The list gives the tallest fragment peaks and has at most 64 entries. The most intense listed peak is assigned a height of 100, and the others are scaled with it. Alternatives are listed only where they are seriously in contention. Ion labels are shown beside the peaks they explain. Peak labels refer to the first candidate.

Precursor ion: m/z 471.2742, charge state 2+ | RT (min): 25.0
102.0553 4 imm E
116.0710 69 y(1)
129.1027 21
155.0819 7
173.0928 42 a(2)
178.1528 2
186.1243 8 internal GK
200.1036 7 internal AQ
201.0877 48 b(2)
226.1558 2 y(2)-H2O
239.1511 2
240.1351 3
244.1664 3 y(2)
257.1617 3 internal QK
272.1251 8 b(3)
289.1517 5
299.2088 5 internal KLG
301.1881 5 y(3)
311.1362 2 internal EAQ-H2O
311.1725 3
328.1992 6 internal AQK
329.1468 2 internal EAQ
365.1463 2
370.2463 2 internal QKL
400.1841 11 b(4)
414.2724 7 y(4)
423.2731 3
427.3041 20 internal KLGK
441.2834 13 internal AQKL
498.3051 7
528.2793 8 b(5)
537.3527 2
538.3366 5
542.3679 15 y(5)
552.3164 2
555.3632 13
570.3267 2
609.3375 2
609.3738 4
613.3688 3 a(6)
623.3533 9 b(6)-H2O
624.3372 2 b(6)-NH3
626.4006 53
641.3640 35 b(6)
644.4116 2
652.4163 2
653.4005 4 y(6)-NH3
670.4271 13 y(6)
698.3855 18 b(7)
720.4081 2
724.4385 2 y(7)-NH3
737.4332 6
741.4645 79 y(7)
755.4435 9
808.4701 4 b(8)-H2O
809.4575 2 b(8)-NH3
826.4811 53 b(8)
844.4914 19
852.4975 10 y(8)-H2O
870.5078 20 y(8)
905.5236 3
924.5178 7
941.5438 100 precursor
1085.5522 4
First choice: AEAQKLGKP (confidence 0.99)
Monoisotopic mass: 940.5342 Da
Precursor error: -0.4 ppm
Backbone bonds with an ion: 8 of 8
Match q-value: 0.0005
Organism: Homo sapiens
Precursor neutral mass: 940.534 Da
Order taken from the database: none

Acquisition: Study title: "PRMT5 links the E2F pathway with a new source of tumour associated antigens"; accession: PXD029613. Organism(s): Homo sapiens. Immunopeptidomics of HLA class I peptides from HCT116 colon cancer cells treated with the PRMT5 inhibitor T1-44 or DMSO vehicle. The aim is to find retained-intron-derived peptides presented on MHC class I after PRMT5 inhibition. HLA class I complexes immunoprecipitated with W6/32 antibody, eluted with acetic acid, peptides separated on ProSwift RP-1S into two pooled fractions (even/odd), label-free, Orbitrap Fusion Lumos. Conditions of this sample: strain: HCT116; material: colon cancer cells. The spectra come from peptides that were not subjected to protease digestion. The instrument used was Orbitrap Fusion Lumos.